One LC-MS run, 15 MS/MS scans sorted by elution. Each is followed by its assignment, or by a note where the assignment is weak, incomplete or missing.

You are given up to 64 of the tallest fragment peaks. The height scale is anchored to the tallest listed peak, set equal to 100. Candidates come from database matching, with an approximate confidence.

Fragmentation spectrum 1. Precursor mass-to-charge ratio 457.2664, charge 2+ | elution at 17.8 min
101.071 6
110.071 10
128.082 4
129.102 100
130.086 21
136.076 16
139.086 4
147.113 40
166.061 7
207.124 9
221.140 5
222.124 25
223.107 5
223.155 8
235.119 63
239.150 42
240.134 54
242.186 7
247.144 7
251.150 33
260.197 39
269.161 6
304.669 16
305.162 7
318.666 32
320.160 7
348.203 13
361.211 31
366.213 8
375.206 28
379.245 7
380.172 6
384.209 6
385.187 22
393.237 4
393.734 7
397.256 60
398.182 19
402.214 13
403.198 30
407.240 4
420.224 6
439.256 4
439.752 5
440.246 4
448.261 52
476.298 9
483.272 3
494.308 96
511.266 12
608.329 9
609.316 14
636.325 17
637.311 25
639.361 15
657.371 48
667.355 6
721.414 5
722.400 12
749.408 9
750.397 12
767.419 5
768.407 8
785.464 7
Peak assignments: a1 at 101.07, imm(H) at 110.07, y1-H2O at 129.10, y1-NH3 at 130.09, imm(Y) at 136.08, y1 at 147.11, internal PH-CO at 207.12, internal HL-CO at 223.16, internal PH at 235.12, b2-H2O at 239.15, b2-NH3 at 240.13, y2-H2O at 242.19, internal HL at 251.15, y2 at 260.20, b5-H2O²⁺ at 318.67, internal PHL at 348.20, b6-H2O²⁺ at 375.21, y3-H2O at 379.25, b6²⁺ at 384.21, y6²⁺ at 393.24, y3 at 397.26, internal YPH at 398.18, b3-H2O at 402.21, b3-NH3 at 403.20, b3 at 420.22, parent-H2O²⁺ at 448.26, y4-H2O at 476.30, y4 at 494.31, internal YPHL at 511.27, b5-H2O at 636.33, b5-NH3 at 637.31, y5 at 657.37, b6-H2O at 749.41, b6-NH3 at 750.40, b6 at 767.42, y6 at 785.46
Sequence: QKYPHLK 0.99
Bonds covered: 6 of 6

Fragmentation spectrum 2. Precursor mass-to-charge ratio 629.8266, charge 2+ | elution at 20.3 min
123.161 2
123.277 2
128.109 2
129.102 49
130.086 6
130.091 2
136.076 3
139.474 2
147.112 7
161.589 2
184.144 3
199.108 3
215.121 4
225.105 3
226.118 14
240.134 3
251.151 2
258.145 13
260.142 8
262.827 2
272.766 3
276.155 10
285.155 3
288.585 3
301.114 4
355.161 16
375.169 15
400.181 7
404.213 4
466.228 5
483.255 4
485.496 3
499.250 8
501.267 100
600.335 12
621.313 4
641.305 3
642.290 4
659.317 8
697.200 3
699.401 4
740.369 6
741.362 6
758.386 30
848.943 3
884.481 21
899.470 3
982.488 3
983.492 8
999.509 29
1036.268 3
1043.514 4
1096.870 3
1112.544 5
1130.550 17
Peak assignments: y1-H2O at 129.10, y1-NH3 at 130.09, imm(Y) at 136.08, y1 at 147.11, y2-H2O at 258.15, b2 at 260.14, y2 at 276.16, internal NAV at 285.16, parent-NH3²⁺ at 621.31, y8-NH3 at 982.49, b8 at 983.49, y8 at 999.51, b9 at 1112.54, y9 at 1130.55
Sequence: KMLYNAVYEK 0.90
Bonds covered: 4 of 9
Probable second peptide in the scan: KMNGQVVPQEK [z=2] - y3 at 404.21, y4 at 501.27, y5 at 600.34, y6 at 699.40, y8 at 884.48

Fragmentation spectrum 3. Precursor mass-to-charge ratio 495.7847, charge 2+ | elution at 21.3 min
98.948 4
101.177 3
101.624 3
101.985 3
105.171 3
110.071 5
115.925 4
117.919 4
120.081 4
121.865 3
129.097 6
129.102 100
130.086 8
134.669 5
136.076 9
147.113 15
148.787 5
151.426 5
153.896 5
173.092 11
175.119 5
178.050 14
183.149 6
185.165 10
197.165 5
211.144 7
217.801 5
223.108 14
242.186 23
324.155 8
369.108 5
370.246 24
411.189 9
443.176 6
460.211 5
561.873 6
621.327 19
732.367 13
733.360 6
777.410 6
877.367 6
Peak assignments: y1-H2O at 129.10, y1-NH3 at 130.09, y1 at 147.11, b2 at 242.19, b3 at 370.25, y5 at 621.33, y6-NH3 at 732.37
Sequence: KIQM[Oxidation]VDLK 0.85 / something unlisted 0.15
Bonds covered: 3 of 7

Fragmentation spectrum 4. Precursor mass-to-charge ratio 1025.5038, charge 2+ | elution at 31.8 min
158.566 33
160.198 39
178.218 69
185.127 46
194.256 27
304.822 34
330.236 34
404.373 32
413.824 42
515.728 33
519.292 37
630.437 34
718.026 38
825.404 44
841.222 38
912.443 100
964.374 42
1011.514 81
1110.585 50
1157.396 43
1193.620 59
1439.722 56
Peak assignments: b2 at 185.13, y4-H2O at 519.29, y7 at 825.40, y8 at 912.44, y9 at 1011.51, y10 at 1110.59, y11-CH4SO at 1193.62, y13-CH4SO at 1439.72
Sequence: ALSQFM[Oxidation]VM[Oxidation]VVSSNSKFDK 0.90
Bonds covered: 5 of 17

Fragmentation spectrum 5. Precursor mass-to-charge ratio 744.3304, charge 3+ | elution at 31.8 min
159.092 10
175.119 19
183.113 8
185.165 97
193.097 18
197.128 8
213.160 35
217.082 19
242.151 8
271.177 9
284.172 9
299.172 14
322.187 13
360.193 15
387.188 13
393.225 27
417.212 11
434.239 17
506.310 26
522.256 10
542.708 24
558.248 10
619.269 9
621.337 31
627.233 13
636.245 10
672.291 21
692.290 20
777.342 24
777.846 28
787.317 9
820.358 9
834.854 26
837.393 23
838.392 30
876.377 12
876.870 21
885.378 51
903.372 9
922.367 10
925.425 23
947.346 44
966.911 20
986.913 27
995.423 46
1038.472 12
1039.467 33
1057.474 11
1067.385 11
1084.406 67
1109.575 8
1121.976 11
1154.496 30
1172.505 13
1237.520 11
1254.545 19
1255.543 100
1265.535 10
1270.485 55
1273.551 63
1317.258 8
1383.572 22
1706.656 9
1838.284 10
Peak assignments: imm(W) at 159.09, b3 at 242.15, a4 at 271.18, y2 at 284.17, b4 at 299.17, internal TDGL at 387.19, y8²⁺ at 542.71, y4 at 558.25, y9-NH3²⁺ at 627.23, y5 at 672.29, y10²⁺ at 692.29, y12²⁺ at 777.34, y12²⁺ isotope at 777.85, y6 at 787.32, y13²⁺ at 834.85, y14-H2O²⁺ at 876.38, y14-NH3²⁺ at 876.87, y14²⁺ at 885.38, y7 at 947.35, y15²⁺ at 966.91, y16-NH3²⁺ at 986.91, y16²⁺ at 995.42, y8-NH3 at 1067.39, y8 at 1084.41, y9 at 1270.49, y10 at 1383.57
Sequence: AGLGYTDGLLWHC[Carbamidomethyl]DNC[Carbamidomethyl]NHK 0.99
Bonds covered: 13 of 18

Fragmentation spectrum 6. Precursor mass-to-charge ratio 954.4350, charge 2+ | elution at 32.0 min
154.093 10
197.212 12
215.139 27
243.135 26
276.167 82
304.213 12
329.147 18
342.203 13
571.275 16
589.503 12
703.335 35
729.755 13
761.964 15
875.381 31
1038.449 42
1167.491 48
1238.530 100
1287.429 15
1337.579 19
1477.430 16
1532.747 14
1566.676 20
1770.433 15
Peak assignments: a2 at 215.14, b2 at 243.14, y2 at 276.17, internal VDN at 329.15, b3 at 342.20, b5 at 571.28, y6 at 703.34, y8 at 875.38, y9 at 1038.45, y10 at 1167.49, y11 at 1238.53, y12 at 1337.58, y14 at 1566.68
Sequence: ELVDNVAEYGDTNPDTR 0.99
Bonds covered: 9 of 16

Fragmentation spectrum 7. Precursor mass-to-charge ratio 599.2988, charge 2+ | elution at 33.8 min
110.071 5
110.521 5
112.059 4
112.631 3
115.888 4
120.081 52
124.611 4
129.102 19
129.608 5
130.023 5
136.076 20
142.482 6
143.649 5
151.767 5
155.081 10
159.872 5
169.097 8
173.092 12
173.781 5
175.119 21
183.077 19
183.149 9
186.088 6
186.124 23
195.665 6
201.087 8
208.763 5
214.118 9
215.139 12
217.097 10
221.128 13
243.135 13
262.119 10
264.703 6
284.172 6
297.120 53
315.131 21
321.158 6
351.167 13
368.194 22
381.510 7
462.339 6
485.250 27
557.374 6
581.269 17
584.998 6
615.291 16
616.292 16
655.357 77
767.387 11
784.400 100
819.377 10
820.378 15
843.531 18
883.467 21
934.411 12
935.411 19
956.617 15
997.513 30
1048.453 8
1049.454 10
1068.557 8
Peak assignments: imm(F) at 120.08, imm(Y) at 136.08, a2 at 173.09, y1 at 175.12, b2-H2O at 183.08, internal AN at 186.09, internal NV-CO at 186.12, b2 at 201.09, internal NV at 214.12, b3-H2O at 297.12, b3 at 315.13, y2-NH3 at 321.16, y3 at 485.25, y5 at 655.36, y6 at 784.40, y7 at 883.47, y8 at 997.51, y9 at 1068.56
Sequence: EANVEGIFYR 0.99
Bonds covered: 7 of 9

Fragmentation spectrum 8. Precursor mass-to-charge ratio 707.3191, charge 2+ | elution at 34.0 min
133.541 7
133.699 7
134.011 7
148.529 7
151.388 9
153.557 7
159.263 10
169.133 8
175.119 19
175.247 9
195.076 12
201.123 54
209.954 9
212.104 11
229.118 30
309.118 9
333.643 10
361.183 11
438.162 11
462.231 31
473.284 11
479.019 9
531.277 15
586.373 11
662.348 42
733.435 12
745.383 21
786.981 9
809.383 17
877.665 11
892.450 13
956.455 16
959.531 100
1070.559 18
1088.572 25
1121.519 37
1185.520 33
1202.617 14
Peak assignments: y1 at 175.12, a2 at 201.12, b2 at 229.12, y3 at 361.18, y4 at 462.23, y6 at 662.35, y7-CH4SO at 745.38, y7 at 809.38, y8-CH4SO at 892.45, y8 at 956.46, y11-CH4SO at 1121.52, y11 at 1185.52
Sequence: VEGGDFM[Oxidation]SITGER 0.99
Bonds covered: 7 of 12
Probable second peptide in the scan: NPNEPEFLQAVR [z=2] - b2 at 212.10, y4 at 473.28, y6 at 733.44, y8 at 959.53, y9 at 1088.57, y10 at 1202.62

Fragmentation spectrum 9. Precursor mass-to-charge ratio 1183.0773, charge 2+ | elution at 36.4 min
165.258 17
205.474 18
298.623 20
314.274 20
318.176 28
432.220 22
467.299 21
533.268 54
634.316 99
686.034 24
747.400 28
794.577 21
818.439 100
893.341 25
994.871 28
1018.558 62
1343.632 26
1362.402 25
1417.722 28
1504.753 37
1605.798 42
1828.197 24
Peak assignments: y3 at 318.18, y4 at 432.22, y5 at 533.27, y6 at 634.32, y7 at 747.40, y8 at 818.44, y10 at 1018.56, y14 at 1417.72, y15 at 1504.75, y16 at 1605.80
Sequence: GTSATDNITSGNDLSIALTTNGNK 0.90
Bonds covered: 10 of 23

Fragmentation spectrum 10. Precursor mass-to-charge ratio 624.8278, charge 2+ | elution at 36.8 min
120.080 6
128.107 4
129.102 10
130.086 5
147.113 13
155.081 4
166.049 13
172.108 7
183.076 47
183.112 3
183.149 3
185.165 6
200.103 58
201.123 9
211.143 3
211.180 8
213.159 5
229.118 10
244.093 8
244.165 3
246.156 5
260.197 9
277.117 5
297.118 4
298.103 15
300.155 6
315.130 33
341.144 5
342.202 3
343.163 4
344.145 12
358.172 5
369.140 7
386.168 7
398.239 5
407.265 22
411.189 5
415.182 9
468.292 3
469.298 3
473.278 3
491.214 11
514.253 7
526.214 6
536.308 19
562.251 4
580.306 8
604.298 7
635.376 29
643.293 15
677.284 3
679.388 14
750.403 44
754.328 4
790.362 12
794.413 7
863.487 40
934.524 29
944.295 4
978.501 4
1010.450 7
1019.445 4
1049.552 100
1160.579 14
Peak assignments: imm(F) at 120.08, y1-H2O at 129.10, y1-NH3 at 130.09, y1 at 147.11, a2 at 172.11, b2-NH3 at 183.08, b2 at 200.10, internal LD-CO at 201.12, internal LD at 229.12, internal QD at 244.09, y2 at 260.20, internal EF at 277.12, b3-H2O at 297.12, b3-NH3 at 298.10, internal DAL at 300.16, b3 at 315.13, internal DVE at 344.15, a4 at 358.17, b4-NH3 at 369.14, b4 at 386.17, y3 at 407.27, internal DALD at 415.18, internal DVEF at 491.21, y4 at 536.31, y10-H2O²⁺ at 580.31, y5 at 635.38, y6 at 750.40, y7 at 863.49, y8 at 934.52, y9 at 1049.55, y10-NH3 at 1160.58
Sequence: AQDALDVEFIK 0.99
Bonds covered: 9 of 10

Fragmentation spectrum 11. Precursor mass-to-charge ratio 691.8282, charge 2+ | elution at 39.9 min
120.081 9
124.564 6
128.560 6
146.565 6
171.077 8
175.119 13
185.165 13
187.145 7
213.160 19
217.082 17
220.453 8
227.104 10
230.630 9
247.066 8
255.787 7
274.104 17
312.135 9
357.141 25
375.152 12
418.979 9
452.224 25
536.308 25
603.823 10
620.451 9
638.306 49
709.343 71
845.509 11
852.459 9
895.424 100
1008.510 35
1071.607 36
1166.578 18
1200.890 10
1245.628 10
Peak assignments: y1 at 175.12, b2 at 217.08, b3 at 274.10, b4-H2O at 357.14, b4 at 375.15, y4 at 452.22, y5 at 638.31, y6 at 709.34, y7 at 895.42, y8 at 1008.51, y10 at 1166.58
Sequence: TDGTLWAWGYGR 0.99
Bonds covered: 8 of 11

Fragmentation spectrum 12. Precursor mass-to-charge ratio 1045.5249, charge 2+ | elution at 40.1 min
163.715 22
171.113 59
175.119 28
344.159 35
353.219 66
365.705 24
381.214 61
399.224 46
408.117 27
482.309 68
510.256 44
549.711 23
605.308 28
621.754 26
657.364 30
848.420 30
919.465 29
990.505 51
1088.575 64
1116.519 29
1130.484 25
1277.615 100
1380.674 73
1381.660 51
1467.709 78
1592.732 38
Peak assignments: y1 at 175.12, a4 at 353.22, b4 at 381.21, internal LGVE at 399.22, y4 at 482.31, b5 at 510.26, y9 at 1088.58, y11 at 1380.67, y12 at 1467.71
Sequence: [Gln->pyro-Glu]-QLGVEISYEKEEGYPPIR 0.90
Bonds covered: 7 of 17

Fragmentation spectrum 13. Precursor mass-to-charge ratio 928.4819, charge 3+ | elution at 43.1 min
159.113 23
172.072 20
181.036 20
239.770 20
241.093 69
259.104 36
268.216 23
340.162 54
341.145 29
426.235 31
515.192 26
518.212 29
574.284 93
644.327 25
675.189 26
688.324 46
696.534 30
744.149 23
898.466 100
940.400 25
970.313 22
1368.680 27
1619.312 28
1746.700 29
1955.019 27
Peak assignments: b2 at 172.07, b3-H2O at 241.09, b3 at 259.10, b4-H2O at 340.16, b4-NH3 at 341.15, y5 at 574.28, y6 at 688.32, y8 at 898.47
Sequence: GNSVLSSDDILIKDVTIDPLNPNESK 0.60 / something unlisted 0.40

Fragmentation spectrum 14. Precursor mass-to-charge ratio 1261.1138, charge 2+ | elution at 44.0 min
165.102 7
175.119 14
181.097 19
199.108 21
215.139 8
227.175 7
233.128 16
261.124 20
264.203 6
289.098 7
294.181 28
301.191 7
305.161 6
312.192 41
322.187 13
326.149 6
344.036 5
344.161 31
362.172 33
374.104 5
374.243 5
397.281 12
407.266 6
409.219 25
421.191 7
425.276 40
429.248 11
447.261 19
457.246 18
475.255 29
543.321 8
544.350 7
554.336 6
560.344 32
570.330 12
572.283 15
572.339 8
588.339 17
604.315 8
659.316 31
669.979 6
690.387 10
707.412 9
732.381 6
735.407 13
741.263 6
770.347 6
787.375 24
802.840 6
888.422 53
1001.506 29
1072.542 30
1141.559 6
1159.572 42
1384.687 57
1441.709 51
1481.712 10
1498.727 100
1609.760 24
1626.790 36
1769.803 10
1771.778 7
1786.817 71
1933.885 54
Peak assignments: y1 at 175.12, internal PT-H2O at 181.10, internal PT at 199.11, internal TL at 215.14, internal LL at 227.18, a2 at 233.13, b2 at 261.12, internal C[Carbamidomethyl]Q at 289.10, internal PTL-H2O at 294.18, y2-NH3 at 305.16, internal PTL at 312.19, y2 at 322.19, b3-H2O at 344.16, b3 at 362.17, internal LLF at 374.24, y3 at 409.22, internal LFC[Carbamidomethyl] at 421.19, internal PTLL at 425.28, a4 at 447.26, b4-H2O at 457.25, b4 at 475.26, a5 at 560.34, b5-H2O at 570.33, y4 at 572.28, b5 at 588.34, y5 at 659.32, a6 at 707.41, b6 at 735.41, y6-NH3 at 770.35, y6 at 787.38, y7 at 888.42, y8 at 1001.51, y9 at 1072.54, y10-H2O at 1141.56, y10 at 1159.57, y12 at 1384.69, y13 at 1441.71, y14-NH3 at 1481.71, y14 at 1498.73, y15-NH3 at 1609.76, y15 at 1626.79, y16-NH3 at 1769.80, y16 at 1786.82, y17 at 1933.89
Sequence: YPTLLFC[Carbamidomethyl]QGGPQSALTQSYSFR 0.99
Bonds covered: 19 of 21

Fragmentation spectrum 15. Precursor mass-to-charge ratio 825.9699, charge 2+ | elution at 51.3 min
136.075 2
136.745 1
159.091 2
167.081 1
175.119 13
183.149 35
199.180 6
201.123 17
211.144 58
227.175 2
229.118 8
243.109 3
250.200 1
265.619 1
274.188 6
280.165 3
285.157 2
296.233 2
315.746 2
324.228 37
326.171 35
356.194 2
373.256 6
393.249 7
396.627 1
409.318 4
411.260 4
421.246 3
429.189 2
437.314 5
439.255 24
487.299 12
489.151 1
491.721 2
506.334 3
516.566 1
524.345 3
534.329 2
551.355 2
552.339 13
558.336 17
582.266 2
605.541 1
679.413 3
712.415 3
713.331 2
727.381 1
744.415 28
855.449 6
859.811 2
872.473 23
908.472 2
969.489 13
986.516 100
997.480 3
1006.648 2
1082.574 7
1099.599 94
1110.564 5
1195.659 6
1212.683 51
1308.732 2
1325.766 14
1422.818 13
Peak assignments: imm(W) at 159.09, y1 at 175.12, internal LP-CO at 183.15, internal LL-CO at 199.18, a2 at 201.12, internal LP at 211.14, internal LL at 227.18, b2 at 229.12, internal NQ at 243.11, y2 at 274.19, internal ANV at 285.16, internal LPL at 324.23, b3 at 326.17, internal INQ at 356.19, y3 at 373.26, a4 at 411.26, b4-H2O at 421.25, internal NQW at 429.19, internal LPLL at 437.31, b4 at 439.26, y4 at 487.30, a5 at 524.35, b5-H2O at 534.33, internal PLLIN at 551.36, b5 at 552.34, y5 at 558.34, internal PLLINQ at 679.41, y6 at 744.42, y7-NH3 at 855.45, y7 at 872.47, y8-NH3 at 969.49, y8 at 986.52, y9-NH3 at 1082.57, y9 at 1099.60, y10-NH3 at 1195.66, y10 at 1212.68, y11-NH3 at 1308.73, y11 at 1325.77, y12 at 1422.82
Sequence: DLPLLINQWANVVR 0.99
Bonds covered: 12 of 13

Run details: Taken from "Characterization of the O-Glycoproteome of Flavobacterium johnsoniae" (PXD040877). The biological source of the sample is Flavobacterium johnsoniae UW101. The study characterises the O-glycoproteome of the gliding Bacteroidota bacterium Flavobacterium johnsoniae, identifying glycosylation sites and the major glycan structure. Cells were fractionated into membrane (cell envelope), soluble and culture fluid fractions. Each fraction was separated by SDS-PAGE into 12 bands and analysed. Experimental condition: strain: UW101; extract: SDS-PAGE gel bands, trypsin digest. Protein cleavage by trypsin. Note that the instrument was Orbitrap Fusion Lumos.